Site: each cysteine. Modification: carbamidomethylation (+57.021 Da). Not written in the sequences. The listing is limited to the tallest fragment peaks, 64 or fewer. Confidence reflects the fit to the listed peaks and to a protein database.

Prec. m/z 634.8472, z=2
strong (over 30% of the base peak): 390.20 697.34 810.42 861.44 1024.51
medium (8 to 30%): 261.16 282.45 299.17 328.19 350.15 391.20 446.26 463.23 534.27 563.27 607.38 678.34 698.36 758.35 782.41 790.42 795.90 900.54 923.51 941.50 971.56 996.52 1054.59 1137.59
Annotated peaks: {"b9": 1024.51, "b8": 861.44, "internal PDHLA": 534.27, "y8": 941.50, "b7": 790.42, "a9": 996.52, "b10": 1137.59, "internal LPDH": 463.23, "y8-18": 923.51, "y9": 1054.59, "b3": 328.19, "internal PDH": 350.15}
Top candidate: DVLPDHLAYIL
Estimated confidence: confident
Competing matches: n/a
PTMs: none
Precursor error: -1.1 ppm
Matched intensity: 53%
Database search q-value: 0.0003
Source protein: Non-ribosomal peptide synthetase (MXAN_4296, Q1D4F2)
Protein positions: 670-680
Observed mass: 1267.680 Da

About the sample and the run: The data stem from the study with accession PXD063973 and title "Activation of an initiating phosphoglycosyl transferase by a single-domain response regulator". The sample under study is from Myxococcus xanthus DK 1622. Peptides were produced with trypsin as the protease. Run on Orbitrap Exploris 480, fragmented with HCD.